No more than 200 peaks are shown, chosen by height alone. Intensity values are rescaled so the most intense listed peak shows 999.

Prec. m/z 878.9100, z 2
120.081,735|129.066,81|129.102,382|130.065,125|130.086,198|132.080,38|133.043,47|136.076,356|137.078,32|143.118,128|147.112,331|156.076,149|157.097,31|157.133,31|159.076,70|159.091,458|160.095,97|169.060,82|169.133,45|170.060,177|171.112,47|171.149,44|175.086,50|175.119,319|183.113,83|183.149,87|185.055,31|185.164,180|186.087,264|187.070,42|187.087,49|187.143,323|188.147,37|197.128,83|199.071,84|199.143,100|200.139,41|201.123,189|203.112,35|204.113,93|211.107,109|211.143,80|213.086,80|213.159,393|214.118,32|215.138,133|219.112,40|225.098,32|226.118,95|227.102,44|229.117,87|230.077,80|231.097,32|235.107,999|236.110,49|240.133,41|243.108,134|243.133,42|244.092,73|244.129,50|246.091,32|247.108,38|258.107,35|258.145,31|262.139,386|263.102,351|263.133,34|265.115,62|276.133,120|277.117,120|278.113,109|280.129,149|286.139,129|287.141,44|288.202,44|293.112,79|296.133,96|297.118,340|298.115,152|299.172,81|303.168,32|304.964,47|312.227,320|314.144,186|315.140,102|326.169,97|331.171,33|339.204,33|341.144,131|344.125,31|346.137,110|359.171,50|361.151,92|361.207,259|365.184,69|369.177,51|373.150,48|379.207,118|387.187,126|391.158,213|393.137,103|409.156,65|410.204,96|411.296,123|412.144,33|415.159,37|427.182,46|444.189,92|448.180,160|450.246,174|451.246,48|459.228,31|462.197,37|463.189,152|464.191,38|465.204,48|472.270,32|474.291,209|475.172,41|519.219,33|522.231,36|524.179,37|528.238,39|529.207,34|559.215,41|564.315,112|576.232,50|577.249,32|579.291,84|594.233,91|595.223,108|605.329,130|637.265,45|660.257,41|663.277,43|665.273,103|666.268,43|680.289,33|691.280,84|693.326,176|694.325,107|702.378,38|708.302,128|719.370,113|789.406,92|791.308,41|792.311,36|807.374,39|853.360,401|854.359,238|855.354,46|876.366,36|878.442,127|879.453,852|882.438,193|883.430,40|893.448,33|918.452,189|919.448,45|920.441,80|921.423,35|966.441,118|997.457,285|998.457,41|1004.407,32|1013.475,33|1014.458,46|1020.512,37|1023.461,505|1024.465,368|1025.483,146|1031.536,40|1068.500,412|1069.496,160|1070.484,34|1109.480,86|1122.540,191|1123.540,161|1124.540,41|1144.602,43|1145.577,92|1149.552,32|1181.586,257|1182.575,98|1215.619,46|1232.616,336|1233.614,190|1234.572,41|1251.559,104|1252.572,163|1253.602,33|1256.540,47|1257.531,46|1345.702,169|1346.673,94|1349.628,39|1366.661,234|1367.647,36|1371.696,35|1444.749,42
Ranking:
  DFQGQLADYNMLVDK (prob. 0.99)
Modifications: none | Error: -4.7 ppm
Peak assignments:
immonium F 120.081
y1-H2O 129.102
y1-NH3 130.086
immonium Y 136.076
immonium Y M+1 137.078
y1 147.112
a2 235.107
a2 M+1 236.110
y2-H2O 244.129
y2 262.139
b2 263.102
internal GQL 299.172
internal QGQ 314.144
internal NML 359.171
y3 361.207
b3-H2O 373.150
b3 391.158
internal DYN 393.137
internal YNM 409.156
b4 448.180
internal MLVD 459.228
y4 474.291
internal DYNM 524.179
b5-NH3 559.215
b5 576.232
y5 605.329
y6 719.370
y7 882.438
y8 997.457
y8 M+1 998.457
y9 1068.500
y9 M+1 1069.496
y10 1181.586
y12-NH3 1349.628
y12 1366.661

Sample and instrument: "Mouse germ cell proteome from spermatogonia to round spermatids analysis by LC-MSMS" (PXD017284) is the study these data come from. Material from Mus musculus was analysed. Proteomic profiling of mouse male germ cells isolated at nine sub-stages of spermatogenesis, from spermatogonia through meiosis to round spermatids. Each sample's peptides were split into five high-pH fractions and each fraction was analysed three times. Experimental condition: material: male germ cells; fraction: fraction 2. Proteolysis: trypsin. The mass spectrometer used was Q Exactive HF, with HCD as the fragmentation method.